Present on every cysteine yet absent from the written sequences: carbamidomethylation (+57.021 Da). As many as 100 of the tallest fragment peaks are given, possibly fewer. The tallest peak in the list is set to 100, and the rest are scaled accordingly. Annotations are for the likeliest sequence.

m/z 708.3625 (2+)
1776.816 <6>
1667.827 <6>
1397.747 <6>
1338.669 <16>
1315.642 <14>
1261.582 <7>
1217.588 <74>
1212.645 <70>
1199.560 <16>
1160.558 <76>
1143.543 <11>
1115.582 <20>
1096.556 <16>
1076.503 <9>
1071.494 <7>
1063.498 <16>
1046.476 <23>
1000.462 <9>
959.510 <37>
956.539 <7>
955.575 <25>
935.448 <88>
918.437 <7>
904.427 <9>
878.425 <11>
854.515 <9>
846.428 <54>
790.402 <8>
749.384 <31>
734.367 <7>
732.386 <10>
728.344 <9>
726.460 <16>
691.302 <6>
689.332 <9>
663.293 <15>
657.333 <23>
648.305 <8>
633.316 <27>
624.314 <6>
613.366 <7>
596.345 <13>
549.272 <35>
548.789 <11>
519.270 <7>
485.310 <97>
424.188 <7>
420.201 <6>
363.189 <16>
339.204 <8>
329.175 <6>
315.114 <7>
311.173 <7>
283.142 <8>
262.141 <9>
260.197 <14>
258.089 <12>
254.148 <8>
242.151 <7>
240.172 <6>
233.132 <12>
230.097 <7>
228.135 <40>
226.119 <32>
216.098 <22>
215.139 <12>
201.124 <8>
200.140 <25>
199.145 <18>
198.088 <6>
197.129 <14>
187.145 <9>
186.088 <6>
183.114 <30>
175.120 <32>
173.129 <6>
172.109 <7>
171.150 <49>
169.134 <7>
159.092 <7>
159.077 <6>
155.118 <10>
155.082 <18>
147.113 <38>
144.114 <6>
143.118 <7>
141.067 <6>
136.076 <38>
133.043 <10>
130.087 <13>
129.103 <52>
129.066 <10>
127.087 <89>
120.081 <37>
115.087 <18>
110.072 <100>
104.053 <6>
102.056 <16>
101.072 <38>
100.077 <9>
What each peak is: Imm-Q (101.072), Imm-E (102.056), y(1)-H2O (129.103), y(1)-NH3 (130.087), y(1) (147.113), Imm-W (159.092), a(2) (171.150), b(2) (199.145), y(2) (262.141), int GPQ (283.142), y(3) (363.189), y(4) (549.272), y(6) (749.384), y(7) (878.425), y(8) (935.448), y(9)-NH3 (1046.476), y(9) (1063.498), y(10)-NH3 (1143.543), y(10) (1160.558), y(11)-H2O (1199.560), y(11) (1217.588)
Possible peptides:
1. VVGPQGESIWTDK (almost certain)
Calculated monoisotopic mass: 1414.7092 Da
Share of listed intensity explained: 32%
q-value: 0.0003
Residues the ladder does not order: S8-I9

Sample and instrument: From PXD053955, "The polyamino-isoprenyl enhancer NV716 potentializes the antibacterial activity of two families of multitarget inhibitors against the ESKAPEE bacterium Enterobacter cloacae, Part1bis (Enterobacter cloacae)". Sample species: Enterobacter cloacae. The sample: strain: ATCC 23355; material: cell lysate; extract: streptavidin enrichment of click-labelled proteins. The peptides come from proteins digested with trypsin. The instrument was Q Exactive Plus. Fragment m/z values are singly charged equivalents where a charge could be assigned, and as recorded otherwise.